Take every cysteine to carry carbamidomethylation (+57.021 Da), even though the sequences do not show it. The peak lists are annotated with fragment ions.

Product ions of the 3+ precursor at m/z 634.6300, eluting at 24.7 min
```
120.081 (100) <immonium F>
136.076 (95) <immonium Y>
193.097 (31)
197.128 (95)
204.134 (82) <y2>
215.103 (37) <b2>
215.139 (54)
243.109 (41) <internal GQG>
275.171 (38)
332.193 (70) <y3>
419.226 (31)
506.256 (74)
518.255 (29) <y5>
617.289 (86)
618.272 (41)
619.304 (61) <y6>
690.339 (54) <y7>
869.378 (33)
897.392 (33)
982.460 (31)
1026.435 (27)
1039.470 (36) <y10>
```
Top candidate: VDSATEFLGYEATEGQGK (prob. 90%)
PTMs: none; Elemental formula: C82H124N20O32; Precursor mass error: -0.5 ppm; Explained intensity: 51%; Backbone bonds with an ion: 7 of 17; Measured neutral mass: 1900.868 Da

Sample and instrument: Sample conditions: material: biological traces on historical clothing; extract: SDS-PAGE single band, trypsin digest. The proteins underwent trypsin digestion. The mass spectrometer used for acquisition was Orbitrap Astral.